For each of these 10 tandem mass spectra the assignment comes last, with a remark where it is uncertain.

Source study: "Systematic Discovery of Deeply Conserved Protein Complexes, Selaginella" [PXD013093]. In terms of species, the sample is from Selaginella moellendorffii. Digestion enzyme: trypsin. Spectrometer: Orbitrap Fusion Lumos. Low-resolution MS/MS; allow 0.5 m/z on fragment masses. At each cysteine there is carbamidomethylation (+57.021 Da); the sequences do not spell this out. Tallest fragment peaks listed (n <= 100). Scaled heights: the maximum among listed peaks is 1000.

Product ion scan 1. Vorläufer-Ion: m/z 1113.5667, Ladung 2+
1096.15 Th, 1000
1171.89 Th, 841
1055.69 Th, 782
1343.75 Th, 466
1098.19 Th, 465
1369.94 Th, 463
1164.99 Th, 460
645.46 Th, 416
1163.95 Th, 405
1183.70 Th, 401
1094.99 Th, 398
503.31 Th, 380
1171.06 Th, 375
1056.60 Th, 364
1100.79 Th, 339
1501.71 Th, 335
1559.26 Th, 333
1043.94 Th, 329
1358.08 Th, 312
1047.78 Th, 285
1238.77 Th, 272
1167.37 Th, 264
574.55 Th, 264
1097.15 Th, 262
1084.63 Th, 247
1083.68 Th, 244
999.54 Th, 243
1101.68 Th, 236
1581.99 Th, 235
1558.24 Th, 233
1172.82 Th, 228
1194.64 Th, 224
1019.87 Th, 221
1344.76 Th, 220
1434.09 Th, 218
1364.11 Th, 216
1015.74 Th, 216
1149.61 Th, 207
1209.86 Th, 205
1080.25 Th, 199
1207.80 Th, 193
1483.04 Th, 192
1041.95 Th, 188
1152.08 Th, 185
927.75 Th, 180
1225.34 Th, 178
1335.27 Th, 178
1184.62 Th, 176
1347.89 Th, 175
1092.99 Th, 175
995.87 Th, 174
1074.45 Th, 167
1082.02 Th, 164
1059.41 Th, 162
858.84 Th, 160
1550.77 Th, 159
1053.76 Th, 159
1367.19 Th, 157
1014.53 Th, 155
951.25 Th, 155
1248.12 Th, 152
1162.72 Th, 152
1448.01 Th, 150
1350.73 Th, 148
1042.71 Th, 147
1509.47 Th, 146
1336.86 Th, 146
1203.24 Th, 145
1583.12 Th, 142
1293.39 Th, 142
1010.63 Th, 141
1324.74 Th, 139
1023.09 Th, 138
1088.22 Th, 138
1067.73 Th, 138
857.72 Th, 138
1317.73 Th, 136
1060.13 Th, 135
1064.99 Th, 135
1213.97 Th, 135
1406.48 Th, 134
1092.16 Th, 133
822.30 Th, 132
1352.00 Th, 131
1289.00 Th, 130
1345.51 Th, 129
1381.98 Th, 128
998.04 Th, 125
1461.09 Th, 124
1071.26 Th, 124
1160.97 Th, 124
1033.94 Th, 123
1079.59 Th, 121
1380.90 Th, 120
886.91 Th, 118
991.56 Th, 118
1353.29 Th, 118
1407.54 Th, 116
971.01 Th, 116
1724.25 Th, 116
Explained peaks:
503.31  y4+
574.55  y5+ +A
645.46  y6+ +A
857.72  y8+ +LV
1043.94  y9+ +W
1171.89  y11+ +GA
1055.69  b9+
1183.70  b11+ +GA
1369.94  b12+ +W
1483.04  b13+ +L
1581.99  b14+ +V
1381.98  y13-NH3+
1056.60  b9+ iso1
1172.82  y11+ iso1
1184.62  b11+ iso1
1583.12  b14+ iso1
Best match: (+42.01)-GDVQEQENLGAWLVAANTIR
Assignment confidence: 0.75
Runners-up: -

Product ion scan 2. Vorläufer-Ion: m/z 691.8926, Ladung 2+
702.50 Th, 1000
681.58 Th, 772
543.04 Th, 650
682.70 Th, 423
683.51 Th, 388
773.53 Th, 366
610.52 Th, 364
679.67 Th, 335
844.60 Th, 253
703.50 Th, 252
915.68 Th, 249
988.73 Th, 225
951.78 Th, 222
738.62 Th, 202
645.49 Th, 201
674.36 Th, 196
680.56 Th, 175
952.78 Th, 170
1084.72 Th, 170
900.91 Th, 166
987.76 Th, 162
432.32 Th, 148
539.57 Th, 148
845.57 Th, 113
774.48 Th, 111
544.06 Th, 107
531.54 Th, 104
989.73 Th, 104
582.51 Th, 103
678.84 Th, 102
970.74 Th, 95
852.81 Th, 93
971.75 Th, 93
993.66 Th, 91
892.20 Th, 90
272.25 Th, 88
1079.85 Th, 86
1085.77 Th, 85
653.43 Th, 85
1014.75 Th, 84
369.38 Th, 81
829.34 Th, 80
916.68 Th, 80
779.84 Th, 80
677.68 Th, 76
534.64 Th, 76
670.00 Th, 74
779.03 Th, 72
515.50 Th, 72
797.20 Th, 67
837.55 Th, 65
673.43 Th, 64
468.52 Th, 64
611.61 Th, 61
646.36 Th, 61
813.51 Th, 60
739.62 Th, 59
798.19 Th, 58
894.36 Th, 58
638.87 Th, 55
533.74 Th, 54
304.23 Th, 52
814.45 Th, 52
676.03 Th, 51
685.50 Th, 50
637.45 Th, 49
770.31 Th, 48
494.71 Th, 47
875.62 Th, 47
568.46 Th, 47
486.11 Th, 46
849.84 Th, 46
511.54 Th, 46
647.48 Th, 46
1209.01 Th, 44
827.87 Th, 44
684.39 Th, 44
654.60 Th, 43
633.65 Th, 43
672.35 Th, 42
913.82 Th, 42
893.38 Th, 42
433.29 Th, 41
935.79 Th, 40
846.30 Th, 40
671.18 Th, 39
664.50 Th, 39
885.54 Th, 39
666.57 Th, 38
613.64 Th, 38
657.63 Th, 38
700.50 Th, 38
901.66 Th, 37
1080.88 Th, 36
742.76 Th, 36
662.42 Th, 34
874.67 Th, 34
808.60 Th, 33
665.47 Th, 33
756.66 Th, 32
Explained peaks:
304.23  y2+ +ER
432.32  y3+ +Q
531.54  y4+ +V
645.49  y5+ +N
702.50  y6+ +G
773.53  y7+ +A
844.60  y8+ +A
915.68  y9+ +A
1014.75  y10+ +V
369.38  b4+
468.52  b5+ +V
539.57  b6+ +A
610.52  b7+ +A
681.58  b8+ +A
738.62  b9+ +G
951.78  b11+ +NV
1079.85  b12+ +Q
685.50  y6-NH3+
511.54  a6+
582.51  a7+
433.29  y3+ iso1
611.61  b7+ iso1
646.36  y5+ iso1
682.70  b8+ iso1
703.50  y6+ iso1
739.62  b9+ iso1
774.48  y7+ iso1
845.57  y8+ iso1
916.68  y9+ iso1
952.78  b11+ iso1
1080.88  b12+ iso1
Best match: GIVVVAAAGNVQER
Assignment confidence: 0.99
Runners-up: -
Chemical formula: C59H103N19O19
Mass error: +2.1 ppm
Share of listed intensity explained: 50%
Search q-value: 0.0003

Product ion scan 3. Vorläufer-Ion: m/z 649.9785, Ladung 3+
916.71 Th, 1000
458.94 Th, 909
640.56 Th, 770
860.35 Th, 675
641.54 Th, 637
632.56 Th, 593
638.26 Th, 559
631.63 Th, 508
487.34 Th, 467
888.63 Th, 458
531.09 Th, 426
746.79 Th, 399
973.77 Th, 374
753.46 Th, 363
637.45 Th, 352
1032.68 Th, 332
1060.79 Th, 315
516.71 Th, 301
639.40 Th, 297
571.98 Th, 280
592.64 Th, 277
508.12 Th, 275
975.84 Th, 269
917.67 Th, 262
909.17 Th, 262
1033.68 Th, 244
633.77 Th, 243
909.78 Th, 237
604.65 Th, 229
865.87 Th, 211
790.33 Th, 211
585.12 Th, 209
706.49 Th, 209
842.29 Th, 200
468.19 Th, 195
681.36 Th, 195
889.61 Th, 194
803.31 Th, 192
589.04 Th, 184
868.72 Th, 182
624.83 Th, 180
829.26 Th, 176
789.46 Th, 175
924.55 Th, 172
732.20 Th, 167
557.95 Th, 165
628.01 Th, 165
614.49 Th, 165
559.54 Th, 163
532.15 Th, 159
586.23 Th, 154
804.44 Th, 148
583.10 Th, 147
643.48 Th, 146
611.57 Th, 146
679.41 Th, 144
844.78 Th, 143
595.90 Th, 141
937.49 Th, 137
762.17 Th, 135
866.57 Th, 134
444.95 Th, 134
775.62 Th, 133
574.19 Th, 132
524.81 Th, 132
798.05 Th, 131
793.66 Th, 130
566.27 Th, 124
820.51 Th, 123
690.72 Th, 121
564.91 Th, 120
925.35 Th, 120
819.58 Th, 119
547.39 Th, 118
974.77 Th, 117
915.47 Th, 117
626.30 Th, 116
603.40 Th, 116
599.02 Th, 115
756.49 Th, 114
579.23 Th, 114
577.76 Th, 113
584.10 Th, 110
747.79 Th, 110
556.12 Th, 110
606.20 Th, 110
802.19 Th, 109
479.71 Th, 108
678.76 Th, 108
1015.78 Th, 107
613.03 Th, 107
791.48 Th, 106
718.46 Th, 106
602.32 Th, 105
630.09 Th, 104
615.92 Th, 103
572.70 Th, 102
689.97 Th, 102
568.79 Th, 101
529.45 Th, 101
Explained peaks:
706.49  y6+
819.58  y7+ +L
916.71  y8+ +P
458.94  y8++
973.77  y9+ +G
487.34  y9++
1060.79  y10+ +S
531.09  y10++
865.87  y16++
909.17  y17++ +S
888.63  b8+
1032.68  b10+ +SG
793.66  b15++
889.61  b8+ iso1
917.67  y8+ iso1
974.77  y9+ iso1
1033.68  b10+ iso1
Best match: MSTKPDEVSGPLDDLSEK
Assignment confidence: 0.99
Runners-up: -
Chemical formula: C81H134N20O33S
Mass error: -0.3 ppm
Share of listed intensity explained: 27%
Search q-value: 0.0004

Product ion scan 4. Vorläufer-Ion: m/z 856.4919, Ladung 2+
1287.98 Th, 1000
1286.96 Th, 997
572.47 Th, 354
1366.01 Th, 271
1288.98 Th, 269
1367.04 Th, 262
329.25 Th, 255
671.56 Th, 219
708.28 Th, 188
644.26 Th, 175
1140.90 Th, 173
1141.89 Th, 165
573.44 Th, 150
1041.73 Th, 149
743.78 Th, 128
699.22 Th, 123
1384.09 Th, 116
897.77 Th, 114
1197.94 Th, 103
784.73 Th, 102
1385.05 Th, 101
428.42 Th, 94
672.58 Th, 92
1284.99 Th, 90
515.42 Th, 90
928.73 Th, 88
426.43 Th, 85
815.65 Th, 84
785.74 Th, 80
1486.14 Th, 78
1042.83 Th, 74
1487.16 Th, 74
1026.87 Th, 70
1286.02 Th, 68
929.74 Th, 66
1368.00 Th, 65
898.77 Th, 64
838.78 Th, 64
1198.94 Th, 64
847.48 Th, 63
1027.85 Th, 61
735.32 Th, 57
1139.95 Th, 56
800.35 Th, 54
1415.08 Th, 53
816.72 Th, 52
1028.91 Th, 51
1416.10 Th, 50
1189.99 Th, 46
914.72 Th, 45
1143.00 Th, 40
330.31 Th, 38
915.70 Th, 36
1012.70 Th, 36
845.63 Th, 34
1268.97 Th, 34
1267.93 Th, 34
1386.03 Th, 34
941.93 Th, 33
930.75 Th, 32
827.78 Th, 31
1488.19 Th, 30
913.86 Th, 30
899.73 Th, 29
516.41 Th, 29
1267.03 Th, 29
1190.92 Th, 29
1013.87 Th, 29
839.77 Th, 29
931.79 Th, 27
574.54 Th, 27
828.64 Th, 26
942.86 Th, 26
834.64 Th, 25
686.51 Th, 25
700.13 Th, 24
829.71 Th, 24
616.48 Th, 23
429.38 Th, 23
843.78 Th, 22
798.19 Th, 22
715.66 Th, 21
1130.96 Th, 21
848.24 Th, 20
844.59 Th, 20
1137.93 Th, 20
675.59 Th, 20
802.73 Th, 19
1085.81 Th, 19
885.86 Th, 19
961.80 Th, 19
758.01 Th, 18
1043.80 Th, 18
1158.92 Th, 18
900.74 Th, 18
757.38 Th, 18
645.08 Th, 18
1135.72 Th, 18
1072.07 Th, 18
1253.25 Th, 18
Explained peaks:
329.25  y3+ +PGR
428.42  y4+ +V
515.42  y5+ +S
572.47  y6+ +G
671.56  y7+ +V
784.73  y8+ +I
897.77  y9+ +L
1026.87  y10+ +E
1189.99  y11+ +Y
1286.96  y12+ +P
644.26  y12++
1415.08  y13+ +Q
708.28  y13++
1486.14  y14+ +A
743.78  y14++
426.43  b4+
686.51  b6+ +PY
815.65  b7+ +E
928.73  b8+ +L
1041.73  b9+ +I
1140.90  b10+ +V
1197.94  b11+ +G
1284.99  b12+ +S
1384.09  b13+ +V
1268.97  y12-H2O+
699.22  y13-H2O++
1267.03  b12-H2O+
1267.93  b12-NH3+
1366.01  b13-H2O+
429.38  y4+ iso1
516.41  y5+ iso1
573.44  y6+ iso1
672.58  y7+ iso1
816.72  b7+ iso1
898.77  y9+ iso1
929.74  b8+ iso1
1042.83  b9+ iso1
1190.92  y11+ iso1
1198.94  b11+ iso1
1286.02  b12+ iso1
1287.98  y12+ iso1
1385.05  b13+ iso1
1416.10  y13+ iso1
1487.16  y14+ iso1
Best match: IIAQPYELIVGSVPGR
Assignment confidence: 0.99
Runners-up: -
Chemical formula: C79H130N20O22
Mass error: +1.4 ppm
Share of listed intensity explained: 73%
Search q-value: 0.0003

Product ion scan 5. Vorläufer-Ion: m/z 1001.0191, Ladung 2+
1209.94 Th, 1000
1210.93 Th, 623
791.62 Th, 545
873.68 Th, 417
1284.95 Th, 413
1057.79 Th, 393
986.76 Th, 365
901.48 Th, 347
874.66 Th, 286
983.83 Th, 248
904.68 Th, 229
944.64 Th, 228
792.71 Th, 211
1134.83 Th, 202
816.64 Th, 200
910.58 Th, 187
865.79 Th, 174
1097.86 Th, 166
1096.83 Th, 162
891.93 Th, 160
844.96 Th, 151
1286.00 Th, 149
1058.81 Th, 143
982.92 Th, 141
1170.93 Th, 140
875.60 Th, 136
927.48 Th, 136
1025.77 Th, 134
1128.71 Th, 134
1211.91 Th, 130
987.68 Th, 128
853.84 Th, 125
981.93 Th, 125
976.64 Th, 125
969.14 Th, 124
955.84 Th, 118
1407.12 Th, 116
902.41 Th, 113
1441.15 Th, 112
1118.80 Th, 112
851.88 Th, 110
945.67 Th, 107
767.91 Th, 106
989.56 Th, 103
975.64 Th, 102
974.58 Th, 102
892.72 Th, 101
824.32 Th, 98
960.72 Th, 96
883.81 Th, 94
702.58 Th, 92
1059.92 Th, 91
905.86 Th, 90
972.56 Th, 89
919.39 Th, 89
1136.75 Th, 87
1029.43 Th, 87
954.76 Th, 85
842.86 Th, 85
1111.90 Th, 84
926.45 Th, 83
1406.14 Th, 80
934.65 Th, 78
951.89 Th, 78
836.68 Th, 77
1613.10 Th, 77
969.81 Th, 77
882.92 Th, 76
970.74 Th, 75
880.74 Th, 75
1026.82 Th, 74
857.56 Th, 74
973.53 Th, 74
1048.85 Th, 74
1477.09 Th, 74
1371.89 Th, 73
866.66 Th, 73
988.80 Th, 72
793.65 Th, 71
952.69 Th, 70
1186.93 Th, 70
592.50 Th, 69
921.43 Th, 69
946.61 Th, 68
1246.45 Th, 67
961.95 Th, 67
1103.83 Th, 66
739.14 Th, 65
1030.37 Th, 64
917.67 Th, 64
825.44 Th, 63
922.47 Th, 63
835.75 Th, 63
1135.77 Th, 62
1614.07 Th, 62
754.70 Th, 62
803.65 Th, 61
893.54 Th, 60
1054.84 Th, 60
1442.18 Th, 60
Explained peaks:
702.58  y6+
816.64  y7+ +N
873.68  y8+ +G
986.76  y9+ +L
1057.79  y10+ +A
1170.93  y11+ +L
1284.95  y12+ +N
835.75  y16++
944.64  b9+
1128.71  b11+ +AL
1613.10  b16+
803.65  a8+
874.66  y8+ iso1
945.67  b9+ iso1
987.68  y9+ iso1
1058.81  y10+ iso1
1286.00  y12+ iso1
1614.07  b16+ iso1
Best match: AM(+15.99)INDGVNLALGNALELEK
Assignment confidence: 0.99
Runners-up: -
Chemical formula: C85H145N23O30S
Mass error: -0.6 ppm
Share of listed intensity explained: 25%
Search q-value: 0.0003

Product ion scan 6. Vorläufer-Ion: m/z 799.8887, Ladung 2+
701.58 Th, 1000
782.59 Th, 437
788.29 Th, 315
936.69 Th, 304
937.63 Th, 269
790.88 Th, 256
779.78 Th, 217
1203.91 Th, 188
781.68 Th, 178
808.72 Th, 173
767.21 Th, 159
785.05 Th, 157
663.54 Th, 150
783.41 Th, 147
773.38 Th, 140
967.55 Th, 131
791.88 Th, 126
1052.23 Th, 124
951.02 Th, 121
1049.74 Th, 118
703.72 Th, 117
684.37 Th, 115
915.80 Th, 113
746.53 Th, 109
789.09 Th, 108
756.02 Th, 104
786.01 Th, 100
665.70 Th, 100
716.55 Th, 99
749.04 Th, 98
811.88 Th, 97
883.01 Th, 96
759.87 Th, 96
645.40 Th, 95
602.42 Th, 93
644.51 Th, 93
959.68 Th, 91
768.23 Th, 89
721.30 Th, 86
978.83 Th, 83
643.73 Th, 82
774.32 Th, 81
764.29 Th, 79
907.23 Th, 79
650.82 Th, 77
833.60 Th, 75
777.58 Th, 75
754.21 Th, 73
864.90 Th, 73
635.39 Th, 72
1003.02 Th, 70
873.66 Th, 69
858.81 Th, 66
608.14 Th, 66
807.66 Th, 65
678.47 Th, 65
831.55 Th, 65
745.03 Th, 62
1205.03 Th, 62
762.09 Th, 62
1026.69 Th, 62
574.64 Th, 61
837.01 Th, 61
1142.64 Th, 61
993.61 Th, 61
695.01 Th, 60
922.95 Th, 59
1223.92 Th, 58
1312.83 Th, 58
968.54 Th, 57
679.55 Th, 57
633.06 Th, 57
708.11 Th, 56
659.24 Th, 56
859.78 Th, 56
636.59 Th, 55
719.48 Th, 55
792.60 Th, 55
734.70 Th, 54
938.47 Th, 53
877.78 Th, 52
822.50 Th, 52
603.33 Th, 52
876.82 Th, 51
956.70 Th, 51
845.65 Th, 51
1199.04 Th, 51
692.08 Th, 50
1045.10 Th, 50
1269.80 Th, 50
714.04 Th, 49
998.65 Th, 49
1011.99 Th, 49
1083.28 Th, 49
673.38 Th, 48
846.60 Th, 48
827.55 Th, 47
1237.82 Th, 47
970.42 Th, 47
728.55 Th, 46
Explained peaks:
644.51  y6+
807.66  y7+ +Y
936.69  y8+ +E
1049.74  y9+ +I
663.54  b6+
792.60  b7+ +E
1026.69  b9+ +YA
645.40  b6-H2O+
635.39  a6+
Best match: SEADFIEYADLVAR
Assignment confidence: 0.90
Runners-up: -
Chemical formula: C71H107N17O25
Mass error: +0.3 ppm
Share of listed intensity explained: 10%
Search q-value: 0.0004

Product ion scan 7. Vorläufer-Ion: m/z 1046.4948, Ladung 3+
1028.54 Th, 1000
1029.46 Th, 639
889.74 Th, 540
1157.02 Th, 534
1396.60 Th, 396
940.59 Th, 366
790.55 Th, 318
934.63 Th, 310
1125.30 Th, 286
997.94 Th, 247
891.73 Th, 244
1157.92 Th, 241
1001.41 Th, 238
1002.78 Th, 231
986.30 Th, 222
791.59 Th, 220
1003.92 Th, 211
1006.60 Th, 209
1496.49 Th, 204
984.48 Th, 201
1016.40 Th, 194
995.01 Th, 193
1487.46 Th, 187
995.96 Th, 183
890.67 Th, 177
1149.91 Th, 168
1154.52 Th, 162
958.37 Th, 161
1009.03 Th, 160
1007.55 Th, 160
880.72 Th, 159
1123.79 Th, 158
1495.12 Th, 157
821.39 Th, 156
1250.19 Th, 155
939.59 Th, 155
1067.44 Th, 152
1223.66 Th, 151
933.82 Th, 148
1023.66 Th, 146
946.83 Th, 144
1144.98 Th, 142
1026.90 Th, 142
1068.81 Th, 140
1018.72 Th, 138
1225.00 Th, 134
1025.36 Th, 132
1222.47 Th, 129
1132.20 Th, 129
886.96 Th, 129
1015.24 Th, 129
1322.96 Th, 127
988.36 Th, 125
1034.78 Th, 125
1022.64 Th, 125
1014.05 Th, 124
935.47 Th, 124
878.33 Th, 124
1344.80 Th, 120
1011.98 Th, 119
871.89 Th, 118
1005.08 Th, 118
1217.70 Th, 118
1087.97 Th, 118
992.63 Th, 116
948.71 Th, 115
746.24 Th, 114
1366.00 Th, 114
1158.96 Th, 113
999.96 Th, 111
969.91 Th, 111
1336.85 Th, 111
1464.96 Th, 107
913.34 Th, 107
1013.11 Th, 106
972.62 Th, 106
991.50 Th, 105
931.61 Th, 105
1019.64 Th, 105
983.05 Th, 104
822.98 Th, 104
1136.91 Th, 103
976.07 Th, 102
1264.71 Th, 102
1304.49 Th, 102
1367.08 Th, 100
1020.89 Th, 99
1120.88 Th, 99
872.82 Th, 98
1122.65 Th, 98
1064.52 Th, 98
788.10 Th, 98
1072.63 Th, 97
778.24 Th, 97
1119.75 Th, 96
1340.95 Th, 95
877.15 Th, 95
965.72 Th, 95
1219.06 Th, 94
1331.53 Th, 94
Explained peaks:
889.74  y8+
886.96  b15++
995.01  b17++ +SE
1125.30  b19++ +FL
1396.60  b24++
890.67  y8+ iso1
Best match: VAVDHDDIQM(+15.99)QDFIESEFLGEQVESIK
Assignment confidence: 0.95
Runners-up: -
Chemical formula: C136H209N33O50S
Mass error: +2.5 ppm
Share of listed intensity explained: 10%
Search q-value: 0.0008

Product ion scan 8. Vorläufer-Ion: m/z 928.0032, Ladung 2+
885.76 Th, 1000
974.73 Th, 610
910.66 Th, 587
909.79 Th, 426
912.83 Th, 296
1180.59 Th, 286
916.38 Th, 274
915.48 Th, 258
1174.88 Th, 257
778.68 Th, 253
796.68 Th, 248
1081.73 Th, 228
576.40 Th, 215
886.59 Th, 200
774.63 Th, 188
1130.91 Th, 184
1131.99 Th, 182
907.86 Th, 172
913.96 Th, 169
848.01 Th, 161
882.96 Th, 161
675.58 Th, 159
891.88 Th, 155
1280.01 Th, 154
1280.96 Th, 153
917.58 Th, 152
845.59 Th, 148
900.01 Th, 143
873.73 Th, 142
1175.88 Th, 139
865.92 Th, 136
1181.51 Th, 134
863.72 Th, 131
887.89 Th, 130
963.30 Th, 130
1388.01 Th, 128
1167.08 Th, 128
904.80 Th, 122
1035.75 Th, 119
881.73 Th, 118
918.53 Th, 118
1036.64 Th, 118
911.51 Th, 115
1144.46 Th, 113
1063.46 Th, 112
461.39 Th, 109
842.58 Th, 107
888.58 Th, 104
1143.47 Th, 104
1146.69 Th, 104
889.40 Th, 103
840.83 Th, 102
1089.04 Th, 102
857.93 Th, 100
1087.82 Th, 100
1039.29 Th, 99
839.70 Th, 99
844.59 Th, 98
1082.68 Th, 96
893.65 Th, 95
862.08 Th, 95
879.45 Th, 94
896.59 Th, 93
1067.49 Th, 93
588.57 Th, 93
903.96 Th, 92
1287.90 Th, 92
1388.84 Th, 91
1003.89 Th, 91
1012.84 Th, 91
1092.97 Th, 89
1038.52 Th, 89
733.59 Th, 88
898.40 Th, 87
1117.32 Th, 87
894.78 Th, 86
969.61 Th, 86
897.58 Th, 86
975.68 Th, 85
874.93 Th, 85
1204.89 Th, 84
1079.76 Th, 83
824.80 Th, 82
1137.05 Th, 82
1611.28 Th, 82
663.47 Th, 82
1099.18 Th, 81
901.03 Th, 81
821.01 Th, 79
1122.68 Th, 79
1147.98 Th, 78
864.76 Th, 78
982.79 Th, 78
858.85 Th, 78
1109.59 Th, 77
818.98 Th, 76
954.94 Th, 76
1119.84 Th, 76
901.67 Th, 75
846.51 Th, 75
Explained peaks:
461.39  y3+ +WQK
576.40  y4+ +D
675.58  y5+ +V
774.63  y6+ +V
873.73  y7+ +V
1130.91  y9+ +EQ
1388.01  y11+ +QE
982.79  b9+
1081.73  b10+ +V
1280.01  b12+ +VV
1082.68  b10+ iso1
1280.96  b12+ iso1
1388.84  y11+ iso1
Best match: IAAVLQEEQVVVDWQK
Assignment confidence: 0.90
Runners-up: -
Chemical formula: C84H135N21O26
Mass error: +1.7 ppm
Share of listed intensity explained: 13%
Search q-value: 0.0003

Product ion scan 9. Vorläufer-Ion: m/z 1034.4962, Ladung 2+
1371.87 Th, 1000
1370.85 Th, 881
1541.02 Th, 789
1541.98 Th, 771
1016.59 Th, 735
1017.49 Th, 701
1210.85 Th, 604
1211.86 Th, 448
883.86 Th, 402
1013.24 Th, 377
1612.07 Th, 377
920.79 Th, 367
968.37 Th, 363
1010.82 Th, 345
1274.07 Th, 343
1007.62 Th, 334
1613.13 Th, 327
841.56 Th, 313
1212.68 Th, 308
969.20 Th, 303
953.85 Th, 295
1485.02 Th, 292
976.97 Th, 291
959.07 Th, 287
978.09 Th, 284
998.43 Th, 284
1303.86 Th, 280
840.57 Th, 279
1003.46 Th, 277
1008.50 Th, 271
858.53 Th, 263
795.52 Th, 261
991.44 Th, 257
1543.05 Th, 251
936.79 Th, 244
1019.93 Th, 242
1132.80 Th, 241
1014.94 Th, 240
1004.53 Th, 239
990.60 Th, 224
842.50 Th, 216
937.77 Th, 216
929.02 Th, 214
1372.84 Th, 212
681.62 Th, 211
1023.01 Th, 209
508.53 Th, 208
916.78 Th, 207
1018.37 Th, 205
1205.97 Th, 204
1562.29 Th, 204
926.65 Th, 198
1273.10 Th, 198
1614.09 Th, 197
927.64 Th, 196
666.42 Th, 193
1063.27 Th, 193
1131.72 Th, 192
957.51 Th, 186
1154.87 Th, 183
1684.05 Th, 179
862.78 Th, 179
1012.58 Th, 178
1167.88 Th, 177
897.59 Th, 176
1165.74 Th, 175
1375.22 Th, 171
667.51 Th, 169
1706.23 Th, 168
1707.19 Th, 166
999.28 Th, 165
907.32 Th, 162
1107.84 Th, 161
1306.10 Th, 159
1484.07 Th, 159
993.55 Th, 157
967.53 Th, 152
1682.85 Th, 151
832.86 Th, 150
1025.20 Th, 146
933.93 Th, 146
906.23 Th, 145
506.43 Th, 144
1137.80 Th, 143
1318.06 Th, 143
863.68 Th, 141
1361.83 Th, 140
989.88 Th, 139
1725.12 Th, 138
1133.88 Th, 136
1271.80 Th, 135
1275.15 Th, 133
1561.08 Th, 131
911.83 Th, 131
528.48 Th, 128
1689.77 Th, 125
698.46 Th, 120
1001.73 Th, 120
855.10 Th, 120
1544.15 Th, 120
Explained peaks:
508.53  y4+
666.42  y6+ +AS
795.52  y7+ +E
926.65  y8+ +M
1210.85  y11+ +GIN
1370.85  y12+ +C
1484.07  y13+ +L
1541.02  y14+ +G
1612.07  y15+ +A
1682.85  y16+ +A
528.48  b6+
698.46  b8+ +GL
858.53  b9+ +C
1274.07  b13+
1561.08  b16+ +EAS
681.62  b8-NH3+
840.57  b9-H2O+
841.56  b9-NH3+
897.59  b10-H2O+
1010.82  b11-H2O+
842.50  b9-NH3+ iso1
1211.86  y11+ iso1
1275.15  b13+ iso1
1541.98  y14+ iso1
1613.13  y15+ iso1
Best match: NTGLAAGLCGINMEASYPTK
Assignment confidence: 0.99
Runners-up: -
Chemical formula: C87H142N24O30S2
Mass error: +0.6 ppm
Share of listed intensity explained: 32%
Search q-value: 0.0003

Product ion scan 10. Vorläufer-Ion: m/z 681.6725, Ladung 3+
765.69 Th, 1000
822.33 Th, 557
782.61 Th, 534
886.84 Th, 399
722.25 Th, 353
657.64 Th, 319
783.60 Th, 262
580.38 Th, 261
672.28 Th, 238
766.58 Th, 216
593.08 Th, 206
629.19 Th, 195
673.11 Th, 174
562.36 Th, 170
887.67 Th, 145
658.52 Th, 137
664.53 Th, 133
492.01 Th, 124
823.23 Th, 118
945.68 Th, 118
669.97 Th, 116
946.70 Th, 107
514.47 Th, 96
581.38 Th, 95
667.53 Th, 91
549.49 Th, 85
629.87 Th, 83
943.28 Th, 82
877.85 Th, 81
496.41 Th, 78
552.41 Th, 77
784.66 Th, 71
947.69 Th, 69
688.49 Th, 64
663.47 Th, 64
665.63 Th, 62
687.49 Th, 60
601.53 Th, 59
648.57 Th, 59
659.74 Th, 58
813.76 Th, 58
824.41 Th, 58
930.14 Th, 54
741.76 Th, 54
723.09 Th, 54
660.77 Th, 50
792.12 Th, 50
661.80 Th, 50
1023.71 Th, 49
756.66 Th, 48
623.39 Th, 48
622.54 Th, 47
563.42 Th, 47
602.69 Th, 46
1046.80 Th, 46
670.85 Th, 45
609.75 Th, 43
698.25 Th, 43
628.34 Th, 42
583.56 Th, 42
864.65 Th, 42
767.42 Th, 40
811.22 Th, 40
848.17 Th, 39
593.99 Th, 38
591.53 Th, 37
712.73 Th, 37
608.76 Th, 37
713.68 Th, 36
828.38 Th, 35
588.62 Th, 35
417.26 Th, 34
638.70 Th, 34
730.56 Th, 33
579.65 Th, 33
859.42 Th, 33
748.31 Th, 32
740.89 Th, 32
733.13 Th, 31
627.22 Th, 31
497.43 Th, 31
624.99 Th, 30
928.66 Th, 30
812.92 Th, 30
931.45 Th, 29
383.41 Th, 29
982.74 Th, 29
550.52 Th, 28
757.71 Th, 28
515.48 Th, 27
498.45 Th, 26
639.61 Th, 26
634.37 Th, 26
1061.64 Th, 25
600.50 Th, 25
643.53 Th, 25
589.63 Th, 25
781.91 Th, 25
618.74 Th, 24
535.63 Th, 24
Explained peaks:
492.01  y8++
549.49  y9++ +D
593.08  y10++ +S
657.64  y11++ +E
722.25  y12++ +E
765.69  y13++ +S
822.33  y14++ +L
886.84  y15++ +E
943.28  y16++ +I
629.19  y16+++
514.47  b5+
859.42  b8+ +SEE
515.48  b5+ iso1
Best match: GTIELSEESDPELFHLAR
Assignment confidence: 0.99
Runners-up: -
Chemical formula: C89H139N23O32
Mass error: +0.0 ppm
Share of listed intensity explained: 37%
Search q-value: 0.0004